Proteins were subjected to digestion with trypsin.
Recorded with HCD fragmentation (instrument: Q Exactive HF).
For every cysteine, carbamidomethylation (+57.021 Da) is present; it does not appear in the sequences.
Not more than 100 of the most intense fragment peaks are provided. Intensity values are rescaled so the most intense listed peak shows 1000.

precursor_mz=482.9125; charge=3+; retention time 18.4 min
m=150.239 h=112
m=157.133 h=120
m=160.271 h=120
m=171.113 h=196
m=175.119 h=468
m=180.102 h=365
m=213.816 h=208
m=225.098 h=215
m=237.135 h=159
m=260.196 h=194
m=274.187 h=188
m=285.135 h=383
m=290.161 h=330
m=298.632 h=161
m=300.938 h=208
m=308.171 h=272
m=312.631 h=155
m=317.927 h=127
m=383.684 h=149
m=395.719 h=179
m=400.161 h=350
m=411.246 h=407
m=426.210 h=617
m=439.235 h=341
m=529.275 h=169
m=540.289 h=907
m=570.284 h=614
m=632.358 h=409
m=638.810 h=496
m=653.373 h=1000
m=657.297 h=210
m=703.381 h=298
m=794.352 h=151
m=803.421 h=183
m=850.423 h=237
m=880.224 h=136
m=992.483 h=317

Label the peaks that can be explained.
175.12 is y1+ +R; 274.19 is y2+ +V; 411.25 is y3+ +H; 540.29 is y4+ +E; 653.37 is y5+ +L; 395.72 is y6++ +H; 439.24 is y7++ +S; 992.48 is y8+ +D; 570.28 is y9++ +F; 638.81 is y10++ +H; 426.21 is y10+++; 171.11 is b2+ +AV; 308.17 is b3+ +H; 657.30 is b6+ +FDS; 794.35 is b7+ +H; 290.16 is b3-H2O+; 225.10 is internal SH; 237.14 is internal VH; 285.14 is internal HF; 400.16 is internal HFD

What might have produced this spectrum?
AVHFDSHLEHVR (prob. 0.99)